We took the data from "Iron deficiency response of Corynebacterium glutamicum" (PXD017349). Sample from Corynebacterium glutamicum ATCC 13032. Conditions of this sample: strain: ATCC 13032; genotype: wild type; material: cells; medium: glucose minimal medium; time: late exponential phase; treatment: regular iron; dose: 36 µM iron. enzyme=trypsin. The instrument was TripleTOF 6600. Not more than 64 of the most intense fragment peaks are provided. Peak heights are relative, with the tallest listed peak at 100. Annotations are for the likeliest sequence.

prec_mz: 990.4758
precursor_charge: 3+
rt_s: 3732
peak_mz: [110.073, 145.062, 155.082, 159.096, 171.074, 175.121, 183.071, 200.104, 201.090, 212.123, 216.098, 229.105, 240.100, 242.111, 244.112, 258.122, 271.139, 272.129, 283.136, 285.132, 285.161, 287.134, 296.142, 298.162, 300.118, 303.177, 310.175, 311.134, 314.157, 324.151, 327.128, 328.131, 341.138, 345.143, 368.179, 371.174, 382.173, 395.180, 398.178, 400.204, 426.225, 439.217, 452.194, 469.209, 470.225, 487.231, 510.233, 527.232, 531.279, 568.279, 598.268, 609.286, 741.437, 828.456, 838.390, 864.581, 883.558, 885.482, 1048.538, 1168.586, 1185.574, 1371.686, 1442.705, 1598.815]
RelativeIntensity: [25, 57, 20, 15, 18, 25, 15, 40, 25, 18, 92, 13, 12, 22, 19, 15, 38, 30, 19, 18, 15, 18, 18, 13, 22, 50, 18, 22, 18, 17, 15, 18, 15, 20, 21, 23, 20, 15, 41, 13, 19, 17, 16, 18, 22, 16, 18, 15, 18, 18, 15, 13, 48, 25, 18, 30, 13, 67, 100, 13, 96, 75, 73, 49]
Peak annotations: 175.121 is y(1)+; 303.177 is y(2)+; 531.279 is y(4)+; 741.437 is y(6)+; 828.456 is y(7)+; 885.482 is y(8)+; 1048.538 is y(9)+; 1371.686 is y(11)+; 1442.705 is y(12)+; 1598.815 is y(14)+; 145.062 is b(2)+; 216.098 is b(3)+; 287.134 is b(4)+; 1168.586 is y(10)-NH3+; 469.209 is b(6)-H2O+; 200.104 is internal AQ; 242.111 is internal GSP; 258.122 is internal AW; 271.139 is internal AAQ; 345.143 is internal GTEG; 395.180 is internal AWH; 110.073 is H immonium
First choice: SGAAEAQGAAAQAGTEGVAWHYGSPLVEQR
Probability correct: 90%
Protein: Predicted aminomethyltransferase related to GcvT (Cgl2581, Q8NMJ2)
Protein positions: 27-56
Organism: Corynebacterium glutamicum
Observed mass: 2968.406 Da
Residues the ladder does not order: S1-G2, E5-E16, G17-V18, W20-H21, P25-L26, V27-E28